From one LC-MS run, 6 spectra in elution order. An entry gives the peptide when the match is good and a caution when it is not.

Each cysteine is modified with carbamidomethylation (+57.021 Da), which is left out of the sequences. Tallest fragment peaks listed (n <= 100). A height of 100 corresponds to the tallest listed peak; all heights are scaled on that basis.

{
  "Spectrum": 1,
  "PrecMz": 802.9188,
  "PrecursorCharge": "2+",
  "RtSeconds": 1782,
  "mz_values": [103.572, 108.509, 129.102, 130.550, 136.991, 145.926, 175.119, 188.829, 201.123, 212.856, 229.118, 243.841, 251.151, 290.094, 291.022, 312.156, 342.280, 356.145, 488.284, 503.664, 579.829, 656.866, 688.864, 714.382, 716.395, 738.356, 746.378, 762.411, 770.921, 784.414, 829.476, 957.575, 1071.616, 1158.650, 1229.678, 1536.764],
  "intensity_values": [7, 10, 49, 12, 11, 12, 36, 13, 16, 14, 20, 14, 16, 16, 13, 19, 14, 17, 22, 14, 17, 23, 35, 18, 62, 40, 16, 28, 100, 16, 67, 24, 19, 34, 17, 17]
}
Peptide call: IDM(+15.99)ASNKIEVE(+14.02)VAR
Certainty: moderate
Could also be: IDM(+15.99)ASNKIE(+14.02)VEVAR - very weak
Same sequence; the site is what is uncertain.
Fragment assignments (best match):
| m/z | ion |
|---|---|
| 770.921 | parent-CH4SO++ |
| 829.476 | y7+ |
| 716.395 | y6+ |
| 175.119 | y1+ |
| 688.864 | y12++ |
| 1158.650 | y10+ |
| 957.575 | y8+ |
| 656.866 | y12-CH4SO++ |
| 488.284 | y4+ |
| 229.118 | b2+ |
| 1071.616 | y9+ |
| 312.156 | b3-CH4SO+ |
| 714.382 | y13-CH4SO++ |
| 1229.678 | y11+ |
| 579.829 | y10++ |
| 746.378 | y13++ |
| 201.123 | a2+ |

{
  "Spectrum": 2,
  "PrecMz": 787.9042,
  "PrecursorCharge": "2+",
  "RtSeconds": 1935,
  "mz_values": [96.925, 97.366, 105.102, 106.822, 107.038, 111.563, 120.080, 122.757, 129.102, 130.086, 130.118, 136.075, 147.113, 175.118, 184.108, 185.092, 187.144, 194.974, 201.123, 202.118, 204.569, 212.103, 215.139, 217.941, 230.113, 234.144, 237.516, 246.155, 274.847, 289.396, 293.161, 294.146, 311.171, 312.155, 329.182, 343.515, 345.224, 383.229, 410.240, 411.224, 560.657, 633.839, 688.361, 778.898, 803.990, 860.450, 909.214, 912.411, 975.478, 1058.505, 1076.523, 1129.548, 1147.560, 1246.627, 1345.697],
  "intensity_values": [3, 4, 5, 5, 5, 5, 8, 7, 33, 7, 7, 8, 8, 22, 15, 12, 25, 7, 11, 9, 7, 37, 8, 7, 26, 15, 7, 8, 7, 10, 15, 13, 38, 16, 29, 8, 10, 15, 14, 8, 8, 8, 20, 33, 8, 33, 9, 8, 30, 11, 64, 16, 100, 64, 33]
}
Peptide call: QTVVATDATAE(+14.02)EVAR
Certainty: weak
Could also be: QTVVATDATAEE(+14.02)VAR - weak
Same sequence; the site is what is uncertain.
Fragment assignments (best match):
| m/z | ion |
|---|---|
| 1147.560 | y11+ |
| 1076.523 | y10+ |
| 1246.627 | y12+ |
| 311.171 | b3-H2O+ |
| 212.103 | b2-H2O+ |
| 860.450 | y8+ |
| 1345.697 | y13+ |
| 778.898 | parent-H2O++ |
| 975.478 | y9+ |
| 329.182 | b3+ |
| 230.113 | b2+ |
| 175.118 | y1+ |
| 688.361 | y6+ |
| 312.155 | b3-NH3+ |
| 1129.548 | y11-H2O+ |
| 410.240 | b4-H2O+ |
| 201.123 | internal TV |
| 1058.505 | y10-H2O+ |
| 345.224 | y3+ |
| 202.118 | a2+ |
| 411.224 | b4-NH3+ |
| 246.155 | y2+ |

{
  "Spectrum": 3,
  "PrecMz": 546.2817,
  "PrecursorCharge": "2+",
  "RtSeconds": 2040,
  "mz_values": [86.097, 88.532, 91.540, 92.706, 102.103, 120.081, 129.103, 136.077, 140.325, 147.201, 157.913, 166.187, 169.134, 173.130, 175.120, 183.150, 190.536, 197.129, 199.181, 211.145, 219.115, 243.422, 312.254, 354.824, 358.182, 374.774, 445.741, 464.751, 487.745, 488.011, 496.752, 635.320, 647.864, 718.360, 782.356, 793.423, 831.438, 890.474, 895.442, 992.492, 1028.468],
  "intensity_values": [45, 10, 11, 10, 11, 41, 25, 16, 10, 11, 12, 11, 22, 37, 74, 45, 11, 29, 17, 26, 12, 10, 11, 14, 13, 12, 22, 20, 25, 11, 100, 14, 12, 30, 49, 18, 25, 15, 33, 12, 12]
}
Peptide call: VPIM(+15.99)LEW(+31.99)R
Certainty: strong
Could also be: none close
Formula: C49H78N12O14S
Precursor mass error: +0.7 ppm
Share of listed intensity explained: 60%
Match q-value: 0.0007
Order not shown by the fragments: L5-W7
Fragment assignments:
| m/z | ion |
|---|---|
| 496.752 | y7++ |
| 175.120 | y1+ |
| 782.356 | y5+ |
| 183.150 | internal PI-CO |
| 86.097 | Imm-L/I |
| 895.442 | y6+ |
| 718.360 | y5-CH4SO+ |
| 197.129 | b2+ |
| 211.145 | internal PI |
| 487.745 | y7-H2O++ |
| 831.438 | y6-CH4SO+ |
| 169.134 | a2+ |
| 464.751 | y7-CH4SO++ |
| 635.320 | y4+ |
| 358.182 | internal PIM(+15.99) |
| 992.492 | y7+ |

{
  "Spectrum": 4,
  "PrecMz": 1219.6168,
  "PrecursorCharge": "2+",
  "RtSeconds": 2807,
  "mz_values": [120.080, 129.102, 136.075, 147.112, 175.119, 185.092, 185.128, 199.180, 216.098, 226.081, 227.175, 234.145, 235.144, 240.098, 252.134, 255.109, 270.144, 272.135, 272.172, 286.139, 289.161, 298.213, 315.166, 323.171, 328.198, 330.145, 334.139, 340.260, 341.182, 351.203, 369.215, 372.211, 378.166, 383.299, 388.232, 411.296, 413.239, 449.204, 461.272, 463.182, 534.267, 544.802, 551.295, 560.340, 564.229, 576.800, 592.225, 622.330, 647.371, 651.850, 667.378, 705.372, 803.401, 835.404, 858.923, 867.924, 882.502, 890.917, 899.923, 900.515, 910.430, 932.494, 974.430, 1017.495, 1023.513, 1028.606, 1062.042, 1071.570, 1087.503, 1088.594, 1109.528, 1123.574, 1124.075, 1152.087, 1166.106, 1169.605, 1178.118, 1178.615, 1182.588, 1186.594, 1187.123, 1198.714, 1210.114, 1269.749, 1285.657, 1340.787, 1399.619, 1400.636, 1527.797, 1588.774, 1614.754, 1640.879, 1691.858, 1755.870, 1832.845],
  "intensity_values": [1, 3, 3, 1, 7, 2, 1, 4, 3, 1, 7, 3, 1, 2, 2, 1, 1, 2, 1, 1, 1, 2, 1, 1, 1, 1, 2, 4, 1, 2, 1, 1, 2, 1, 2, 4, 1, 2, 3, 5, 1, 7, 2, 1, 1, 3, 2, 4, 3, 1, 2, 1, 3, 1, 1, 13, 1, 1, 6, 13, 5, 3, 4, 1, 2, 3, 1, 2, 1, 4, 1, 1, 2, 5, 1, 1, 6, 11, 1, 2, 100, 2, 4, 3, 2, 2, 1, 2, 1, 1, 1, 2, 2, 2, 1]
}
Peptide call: LIIALDESSEVDRNLM(+15.99)AYVNR isolated at M+1
Certainty: weak
Could also be: none close
Fragment assignments:
| m/z | ion |
|---|---|
| 1187.123 | parent-CH4SO++ |
| 867.924 | y15-CH4SO++ |
| 227.175 | b2+ |
| 175.119 | y1+ |
| 899.923 | y15++ |
| 1210.114 | parent-H2O++ |
| 411.296 | b4+ |
| 1088.594 | y9-CH4SO+ |
| 199.180 | a2+ |
| 340.260 | b3+ |
| 622.330 | y5+ |
| 136.075 | Imm-Y |
| 803.401 | y14-CH4SO++ |
| 932.494 | y8-CH4SO+ |
| 1285.657 | b12+ |
| 272.135 | y2-NH3+ |
| 1071.570 | b10+ |
| 551.295 | y4+ |
| 388.232 | y3+ |
| 289.161 | y2+ |
| 705.372 | y6-CH4SO+ |
| 835.404 | y14++ |
| 383.299 | a4+ |
| 890.917 | y15-H2O++ |
| 534.267 | y4-NH3+ |

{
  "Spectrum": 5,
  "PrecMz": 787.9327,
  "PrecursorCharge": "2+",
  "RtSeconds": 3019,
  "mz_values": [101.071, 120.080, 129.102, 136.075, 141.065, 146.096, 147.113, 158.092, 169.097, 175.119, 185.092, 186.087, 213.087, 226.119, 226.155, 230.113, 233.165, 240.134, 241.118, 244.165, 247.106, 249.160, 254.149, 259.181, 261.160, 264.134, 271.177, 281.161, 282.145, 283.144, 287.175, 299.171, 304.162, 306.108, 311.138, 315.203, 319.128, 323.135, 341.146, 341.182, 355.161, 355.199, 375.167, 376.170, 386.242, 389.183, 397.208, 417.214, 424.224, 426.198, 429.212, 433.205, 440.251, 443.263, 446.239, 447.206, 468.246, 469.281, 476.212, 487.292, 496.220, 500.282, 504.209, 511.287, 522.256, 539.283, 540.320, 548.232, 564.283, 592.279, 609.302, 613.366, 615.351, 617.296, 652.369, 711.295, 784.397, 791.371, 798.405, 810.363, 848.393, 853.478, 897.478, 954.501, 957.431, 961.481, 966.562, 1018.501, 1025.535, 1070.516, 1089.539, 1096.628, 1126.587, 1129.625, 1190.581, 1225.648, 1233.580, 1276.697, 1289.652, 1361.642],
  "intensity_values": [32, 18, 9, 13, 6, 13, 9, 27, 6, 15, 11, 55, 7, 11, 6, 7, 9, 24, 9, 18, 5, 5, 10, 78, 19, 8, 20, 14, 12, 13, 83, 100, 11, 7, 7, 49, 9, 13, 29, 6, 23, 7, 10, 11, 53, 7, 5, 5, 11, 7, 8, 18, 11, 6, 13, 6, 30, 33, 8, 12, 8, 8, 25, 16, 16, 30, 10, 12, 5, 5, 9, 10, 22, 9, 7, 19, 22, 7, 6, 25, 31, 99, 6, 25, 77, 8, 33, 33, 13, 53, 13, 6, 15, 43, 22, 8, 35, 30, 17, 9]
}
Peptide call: NALFYLPE(+14.02)NLAPAK
Certainty: strong
Could also be: none close
Formula: C75H115N17O20
Precursor mass error: +0.3 ppm
Share of listed intensity explained: 39%
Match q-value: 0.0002
Order not shown by the fragments: N1-A2, P7-E8, N9-L10, P12-A13
Fragment assignments:
| m/z | ion |
|---|---|
| 299.171 | b3+ |
| 853.478 | y8+ |
| 186.087 | b2+ |
| 386.242 | y4+ |
| 315.203 | y3+ |
| 1129.625 | y10+ |
| 966.562 | y9+ |
| 539.283 | internal PE(+14.02)NLA |
| 468.246 | internal LPE(+14.02)N |
| 1276.697 | y11+ |
| 158.092 | a2+ |
| 240.134 | internal APA |
| 355.161 | internal PE(+14.02)N |
| 271.177 | a3+ |
| 120.080 | Imm-F |
| 281.161 | b3-H2O+ |
| 446.239 | b4+ |
| 136.075 | Imm-Y |
| 282.145 | b3-NH3+ |
| 424.224 | internal LFY |
| 613.366 | y6+ |
| 609.302 | b5+ |
| 129.102 | y1-H2O+ |
| 147.113 | y1+ |
| 429.212 | b4-NH3+ |
| 592.279 | b5-NH3+ |

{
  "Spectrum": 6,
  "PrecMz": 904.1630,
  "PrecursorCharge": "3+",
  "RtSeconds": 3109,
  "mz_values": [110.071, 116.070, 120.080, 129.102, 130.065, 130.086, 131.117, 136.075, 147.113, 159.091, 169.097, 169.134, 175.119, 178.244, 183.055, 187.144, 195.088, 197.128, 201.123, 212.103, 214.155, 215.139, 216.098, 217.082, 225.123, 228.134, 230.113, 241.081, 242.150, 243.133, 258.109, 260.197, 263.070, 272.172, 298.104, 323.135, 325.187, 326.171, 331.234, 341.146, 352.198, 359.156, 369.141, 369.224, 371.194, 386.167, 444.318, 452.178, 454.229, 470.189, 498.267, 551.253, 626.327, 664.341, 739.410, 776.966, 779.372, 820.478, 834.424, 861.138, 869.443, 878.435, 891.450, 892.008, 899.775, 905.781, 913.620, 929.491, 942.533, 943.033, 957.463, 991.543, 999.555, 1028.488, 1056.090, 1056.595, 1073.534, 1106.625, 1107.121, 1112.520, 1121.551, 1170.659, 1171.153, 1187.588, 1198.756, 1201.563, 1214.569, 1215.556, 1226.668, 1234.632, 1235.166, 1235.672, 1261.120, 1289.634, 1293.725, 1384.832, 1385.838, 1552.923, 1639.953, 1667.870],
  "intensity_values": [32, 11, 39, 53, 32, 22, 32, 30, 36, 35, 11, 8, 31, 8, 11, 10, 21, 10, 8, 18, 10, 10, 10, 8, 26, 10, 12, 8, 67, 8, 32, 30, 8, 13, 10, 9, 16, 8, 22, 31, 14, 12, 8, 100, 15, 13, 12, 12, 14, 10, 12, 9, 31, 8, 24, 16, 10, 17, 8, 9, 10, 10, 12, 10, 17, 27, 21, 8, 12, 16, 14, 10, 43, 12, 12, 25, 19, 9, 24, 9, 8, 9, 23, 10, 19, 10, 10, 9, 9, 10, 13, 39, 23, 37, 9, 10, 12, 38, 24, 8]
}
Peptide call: IQEGATINTE(+14.02)SPAWAVDRLSILALK
Certainty: strong
Could also be: none close
Formula: C121H200N32O38
Precursor mass error: -1.1 ppm
Share of listed intensity explained: 43%
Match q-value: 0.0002
Order not shown by the fragments: I1-Q2, G4-A5, P12-A13, A15-D17, R18-I21
Fragment assignments:
| m/z | ion |
|---|---|
| 242.150 | b2+ |
| 129.102 | y1-H2O+ |
| 999.555 | y18++ |
| 1552.923 | y14+ |
| 147.113 | y1+ |
| 159.091 | Imm-W |
| 258.109 | internal EGA |
| 341.146 | internal NTE(+14.02)-H2O |
| 260.197 | y2+ |
| 225.123 | b2-NH3+ |
| 1056.595 | y19++ isotope |
| 1639.953 | y15+ |
| 1171.153 | y22++ isotope |
| 130.086 | y1-NH3+ |
| 331.234 | y3+ |
| 913.620 | y8+ |
| 1198.756 | y11+ |
| 212.103 | internal GAT-H2O |
| 820.478 | y15++ |
| 943.033 | y17++ isotope |
| 776.966 | y14++ |
| 371.194 | b3+ |
| 1235.166 | y23++ |
| 386.167 | internal QEGA |
| 444.318 | y4+ |
| 1385.838 | y12+ isotope |
| 1056.090 | y19++ |
| 942.533 | y17++ |
| 359.156 | internal NTE(+14.02) |
| 230.113 | internal GAT |
| 892.008 | y16++ |
| 1384.832 | y12+ |
| 214.155 | a2+ |
| 1226.668 | y23-NH3++ |
| 1106.625 | y20++ |
| 1170.659 | y22++ |

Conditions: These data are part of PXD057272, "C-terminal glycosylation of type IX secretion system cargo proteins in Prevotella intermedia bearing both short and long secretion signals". The sample comes from Prevotella intermedia ATCC 25611 = DSM 20706. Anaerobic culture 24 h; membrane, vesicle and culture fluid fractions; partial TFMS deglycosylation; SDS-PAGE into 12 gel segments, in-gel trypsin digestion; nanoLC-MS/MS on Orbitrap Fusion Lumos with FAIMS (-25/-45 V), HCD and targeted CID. The sample: strain: ATCC 25611; medium: brain-heart infusion and tryptic soy broth with hemin, vitamin K and cysteine; time: 24 h growth. The proteins underwent trypsin digestion. The instrument used was Orbitrap Fusion Lumos.